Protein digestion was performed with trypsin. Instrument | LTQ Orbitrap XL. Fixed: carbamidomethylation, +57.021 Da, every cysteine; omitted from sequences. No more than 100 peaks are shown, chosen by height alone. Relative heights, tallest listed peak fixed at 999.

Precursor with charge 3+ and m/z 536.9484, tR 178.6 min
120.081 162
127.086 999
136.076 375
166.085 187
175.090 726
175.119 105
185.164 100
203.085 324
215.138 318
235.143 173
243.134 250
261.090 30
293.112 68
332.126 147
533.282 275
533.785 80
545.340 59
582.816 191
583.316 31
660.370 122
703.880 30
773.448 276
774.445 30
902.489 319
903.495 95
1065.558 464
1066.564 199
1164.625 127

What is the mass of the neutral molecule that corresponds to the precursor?
Take the m/z, subtract 1.00728, multiply what remains by 3, and you get 1607.823 Da.

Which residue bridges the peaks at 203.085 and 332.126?
Delta = 129.041; match: glutamate (E) (residue mass 129.043).

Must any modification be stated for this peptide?
No, none.

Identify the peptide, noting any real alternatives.
AMEIVYELDELKR - confident, 99%

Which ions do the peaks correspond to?
- 136.076: imm Y
- 175.090: a2
- 175.119: y1
- 203.085: b2
- 215.138: int EI-28
- 243.134: int EI
- 261.090: int ME
- 293.112: int YE
- 332.126: b3
- 533.282: y8^2+
- 533.785: y8^2+ isotope
- 545.340: y4
- 582.816: y9^2+
- 583.316: y9^2+ isotope
- 660.370: y5
- 703.880: y11^2+
- 773.448: y6
- 774.445: y6 isotope
- 902.489: y7
- 903.495: y7 isotope
- 1065.558: y8
- 1066.564: y8 isotope
- 1164.625: y9

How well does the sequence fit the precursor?
theoretical_mz=536.9482; error=+0.3 ppm.